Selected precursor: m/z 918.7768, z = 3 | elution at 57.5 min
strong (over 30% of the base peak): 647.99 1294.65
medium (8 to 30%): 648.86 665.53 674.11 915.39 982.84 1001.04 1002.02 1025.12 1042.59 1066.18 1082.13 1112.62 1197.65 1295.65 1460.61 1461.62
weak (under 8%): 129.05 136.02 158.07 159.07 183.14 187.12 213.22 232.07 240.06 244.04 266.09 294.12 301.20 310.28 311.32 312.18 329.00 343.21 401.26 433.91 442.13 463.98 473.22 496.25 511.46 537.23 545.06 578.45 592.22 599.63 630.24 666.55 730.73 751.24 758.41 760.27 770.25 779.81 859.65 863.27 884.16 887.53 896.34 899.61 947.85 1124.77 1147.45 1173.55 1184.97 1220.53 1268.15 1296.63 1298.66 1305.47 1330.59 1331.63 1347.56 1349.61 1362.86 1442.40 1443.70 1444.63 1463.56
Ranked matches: {"QMHVSSVDYGNELPPAAAEQPTSIGR": 0.90}
Mods: none; Elemental formula: C117H184N34O41S; Species: Mus musculus; Residues the ladder does not order: Q1-V4, S5-E12, P15-A18, P21-R26
Peaks accounted for: 136.02 imm Y, 158.07 y1-NH3+, 496.25 b4+, 630.24 y6+, 647.99 y13++, 674.11 b12++, 730.73 b13++, 758.41 y7+, 887.53 y8+, 1197.65 y12+, 1294.65 y13+, 1295.65 y13+ isotope, 1330.59 b12-NH3+, 1331.63 b12-NH3+ isotope, 1347.56 b12+, 1460.61 b13+, 1461.62 b13+ isotope

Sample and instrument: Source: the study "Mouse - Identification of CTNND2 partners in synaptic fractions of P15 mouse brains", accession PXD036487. The sample analysed here came from Mus musculus. The sample: strain: Swiss; material: brain synaptic membrane fraction; time: postnatal day 15. Proteolysis: trypsin. The mass spectrometer used was Orbitrap Fusion, with HCD as the fragmentation method. Low-resolution MS/MS; allow 0.5 m/z on fragment masses.